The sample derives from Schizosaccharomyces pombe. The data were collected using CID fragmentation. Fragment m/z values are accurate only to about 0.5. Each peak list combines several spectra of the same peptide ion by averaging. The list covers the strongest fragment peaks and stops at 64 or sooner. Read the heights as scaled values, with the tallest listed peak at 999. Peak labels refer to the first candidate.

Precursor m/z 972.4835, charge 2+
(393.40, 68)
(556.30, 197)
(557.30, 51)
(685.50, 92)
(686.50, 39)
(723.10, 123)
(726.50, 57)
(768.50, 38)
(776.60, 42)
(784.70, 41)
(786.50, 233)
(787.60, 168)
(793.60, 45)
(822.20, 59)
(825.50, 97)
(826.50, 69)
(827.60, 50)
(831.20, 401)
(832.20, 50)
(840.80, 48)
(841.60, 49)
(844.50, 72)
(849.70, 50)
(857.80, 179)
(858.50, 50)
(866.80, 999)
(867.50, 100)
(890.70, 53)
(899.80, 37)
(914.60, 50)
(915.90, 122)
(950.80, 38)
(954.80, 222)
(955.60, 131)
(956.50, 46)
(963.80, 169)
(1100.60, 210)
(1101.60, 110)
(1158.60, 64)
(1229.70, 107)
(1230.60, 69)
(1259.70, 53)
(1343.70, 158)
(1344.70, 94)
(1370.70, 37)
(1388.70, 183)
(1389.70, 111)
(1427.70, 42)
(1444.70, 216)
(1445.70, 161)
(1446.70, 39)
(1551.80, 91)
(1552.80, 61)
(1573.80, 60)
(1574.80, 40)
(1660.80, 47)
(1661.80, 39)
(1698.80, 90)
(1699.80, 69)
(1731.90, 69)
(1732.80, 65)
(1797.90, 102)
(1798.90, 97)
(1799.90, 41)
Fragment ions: y15^2 = 866.80 | y14^2 = 831.20 | y6 = 786.50 | y12 = 1444.70 | y9 = 1100.60 | y4 = 556.30 | b13 = 1388.70 | prec-H2O^2 = 963.80 | y12+i = 1445.70 | y11 = 1343.70 | y12^2 = 723.10 | y16^2 = 915.90 | b13+i = 1389.70 | y9+i = 1101.60 | y10 = 1229.70 | b16 = 1797.90 | b16+i = 1798.90 | y11+i = 1344.70 | y5 = 685.50 | b14 = 1551.80 | b15 = 1698.80 | b8 = 844.50 | y15 = 1731.90 | y10+i = 1230.60 | b15+i = 1699.80 | y3 = 393.40 | y15+i = 1732.80 | b11 = 1158.60 | b14+i = 1552.80 | y13 = 1573.80 | b12 = 1259.70 | y4+i = 557.30 | y7 = 914.60 | y14 = 1660.80 | y12-NH3 = 1427.70 | y13+i = 1574.80 | y14+i = 1661.80 | y5+i = 686.50 | y6-H2O = 768.50 | b13-H2O = 1370.70
Plausible peptides:
  IVASETNEEGKTEYFVK, 0.99
Modified residues: none
Theoretical neutral mass: 1942.9524 Da
Matched intensity: 74%
Backbone bonds with an ion: 15 of 16
Source protein: Chromodomain helicase hrp1 (hrp1, Q9US25)
Location: 309-325